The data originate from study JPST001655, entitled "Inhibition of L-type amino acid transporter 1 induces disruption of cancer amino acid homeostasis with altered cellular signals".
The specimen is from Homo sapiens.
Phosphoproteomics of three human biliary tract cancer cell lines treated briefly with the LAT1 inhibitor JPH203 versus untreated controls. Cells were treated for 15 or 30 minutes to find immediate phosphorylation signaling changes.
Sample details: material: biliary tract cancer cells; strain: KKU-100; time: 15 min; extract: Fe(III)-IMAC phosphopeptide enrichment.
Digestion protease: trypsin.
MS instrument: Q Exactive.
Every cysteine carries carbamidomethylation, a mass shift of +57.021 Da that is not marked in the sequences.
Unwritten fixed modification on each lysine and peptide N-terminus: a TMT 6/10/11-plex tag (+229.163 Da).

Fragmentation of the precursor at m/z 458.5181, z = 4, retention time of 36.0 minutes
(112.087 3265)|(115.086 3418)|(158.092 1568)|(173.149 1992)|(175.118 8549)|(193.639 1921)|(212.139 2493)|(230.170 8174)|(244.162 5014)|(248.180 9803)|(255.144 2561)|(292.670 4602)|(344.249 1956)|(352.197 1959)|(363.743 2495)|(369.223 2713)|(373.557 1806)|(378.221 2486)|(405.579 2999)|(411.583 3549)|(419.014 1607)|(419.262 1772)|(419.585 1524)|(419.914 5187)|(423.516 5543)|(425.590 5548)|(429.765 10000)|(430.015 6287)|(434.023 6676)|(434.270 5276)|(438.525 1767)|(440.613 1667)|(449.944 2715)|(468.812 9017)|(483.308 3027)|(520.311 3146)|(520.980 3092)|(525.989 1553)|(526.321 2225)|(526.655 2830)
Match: RES[Phospho]GRPIKPPR
Certainty: almost certain
Precursor error: +2.1 ppm
Cleavages seen: 5 of 10
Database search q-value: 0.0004
From protein: Bromodomain-containing protein 2 (BRD2, P25440)
Taxon: Homo sapiens
Stretches of unproven order: E2-R5, P6-I7
Annotated peaks: 468.812 (y6^2), 175.118 (y1), 230.170 (cleaved tag), 434.023 (p-H3PO4^4), 434.270 (p-H3PO4^4 iso1), 292.670 (b3-H3PO4^2), 112.087 (Imm-R-NH3), 369.223 (y3), 255.144 (y2-NH3), 363.743 (y4^2), 352.197 (y3-NH3), 193.639 (b1^2), 158.092 (y1-NH3)